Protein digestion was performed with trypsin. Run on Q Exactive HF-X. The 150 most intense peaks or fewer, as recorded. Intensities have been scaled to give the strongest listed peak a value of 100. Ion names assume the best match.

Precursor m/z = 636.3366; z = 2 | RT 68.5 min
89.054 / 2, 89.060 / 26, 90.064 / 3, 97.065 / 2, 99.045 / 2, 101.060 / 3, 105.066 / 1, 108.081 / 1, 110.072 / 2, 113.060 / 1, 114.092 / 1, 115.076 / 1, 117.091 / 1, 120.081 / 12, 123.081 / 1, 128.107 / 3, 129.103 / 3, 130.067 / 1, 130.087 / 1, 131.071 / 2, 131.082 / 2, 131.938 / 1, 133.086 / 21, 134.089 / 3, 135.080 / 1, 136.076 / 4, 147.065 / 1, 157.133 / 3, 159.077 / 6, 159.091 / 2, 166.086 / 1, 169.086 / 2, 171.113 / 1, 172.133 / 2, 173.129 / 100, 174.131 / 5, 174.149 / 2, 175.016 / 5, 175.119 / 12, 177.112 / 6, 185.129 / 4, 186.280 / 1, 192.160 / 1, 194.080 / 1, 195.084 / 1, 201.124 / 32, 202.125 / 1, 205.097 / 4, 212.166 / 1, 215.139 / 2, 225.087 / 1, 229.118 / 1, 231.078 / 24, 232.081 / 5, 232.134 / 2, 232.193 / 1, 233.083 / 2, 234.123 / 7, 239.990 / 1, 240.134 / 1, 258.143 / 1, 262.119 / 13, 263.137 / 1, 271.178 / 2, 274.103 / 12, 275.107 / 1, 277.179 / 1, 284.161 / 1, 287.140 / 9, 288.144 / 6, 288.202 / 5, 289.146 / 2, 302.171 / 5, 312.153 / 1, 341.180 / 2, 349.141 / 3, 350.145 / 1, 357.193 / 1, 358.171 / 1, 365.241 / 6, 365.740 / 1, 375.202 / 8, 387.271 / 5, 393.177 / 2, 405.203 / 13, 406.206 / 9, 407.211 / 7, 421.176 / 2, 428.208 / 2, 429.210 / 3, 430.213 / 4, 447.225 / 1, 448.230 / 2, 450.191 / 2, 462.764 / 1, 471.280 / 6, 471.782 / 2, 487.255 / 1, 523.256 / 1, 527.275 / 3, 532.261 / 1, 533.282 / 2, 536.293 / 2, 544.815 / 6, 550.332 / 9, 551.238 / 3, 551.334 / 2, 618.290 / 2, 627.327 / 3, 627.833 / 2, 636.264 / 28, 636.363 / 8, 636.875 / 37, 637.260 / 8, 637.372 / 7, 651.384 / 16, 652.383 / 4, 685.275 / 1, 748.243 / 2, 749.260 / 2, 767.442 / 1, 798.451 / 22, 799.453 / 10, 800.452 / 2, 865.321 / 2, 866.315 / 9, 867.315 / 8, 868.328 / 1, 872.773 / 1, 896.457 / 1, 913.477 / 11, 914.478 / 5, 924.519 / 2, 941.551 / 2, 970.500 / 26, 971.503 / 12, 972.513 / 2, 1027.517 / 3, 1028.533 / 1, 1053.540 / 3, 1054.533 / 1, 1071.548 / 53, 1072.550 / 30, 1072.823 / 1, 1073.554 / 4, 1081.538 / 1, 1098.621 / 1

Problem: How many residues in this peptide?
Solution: Length: 11 residues.

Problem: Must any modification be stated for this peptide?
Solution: Yes. On the peptide: deamidation on N5.

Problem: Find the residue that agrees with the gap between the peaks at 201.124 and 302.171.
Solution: The gap comes to 101.047. The residue that fits is threonine (T), residue mass 101.048.

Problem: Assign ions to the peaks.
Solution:
175.12	y1 +R
288.20	y2 +L
387.27	y3 +V
550.33	y4 +Y
651.38	y5 +T
798.45	y6 +F
913.48	y7 +N[Deamidated]
970.50	y8 +G
1071.55	y9 +T
201.12	b2 +SI
302.17	b3 +T
271.18	y2-NH3
896.46	y7-NH3
1053.54	y9-H2O
527.28	y9-H2O^2+
284.16	b3-H2O
341.18	b4-H2O
173.13	a2
627.33	p-H2O^2+
131.08	internal-TG-CO
159.08	internal-TG
215.14	internal-IT
263.14	internal-YV
274.10	internal-TGN[Deamidated]
120.08	immonium F
136.08	immonium Y
174.13	a2 M+1
202.13	b2 M+1
275.11	internal-TGN[Deamidated] M+1
551.33	y4 M+1
627.83	p-H2O^2+ M+1
652.38	y5 M+1
799.45	y6 M+1
800.45	y6 M+2
914.48	y7 M+1
971.50	y8 M+1
972.51	y8 M+2
1072.55	y9 M+1
1073.55	y9 M+2

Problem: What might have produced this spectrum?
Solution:
1. SITGN[Deamidated]FTYVLR: 99%

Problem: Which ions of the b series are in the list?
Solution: b2 and b3.

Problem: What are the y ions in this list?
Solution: y1, y2, y3, y4, y5, y6, y7, y8 and y9.

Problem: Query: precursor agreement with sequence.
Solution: Compared with the calculated m/z (636.3352), the error amounts to +2.3 ppm.

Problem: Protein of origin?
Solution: Interferon alpha/beta receptor 2 (LOC100768006, A0A9J7FXJ6), residues 210 to 220; number of other genes with the same peptide: 2.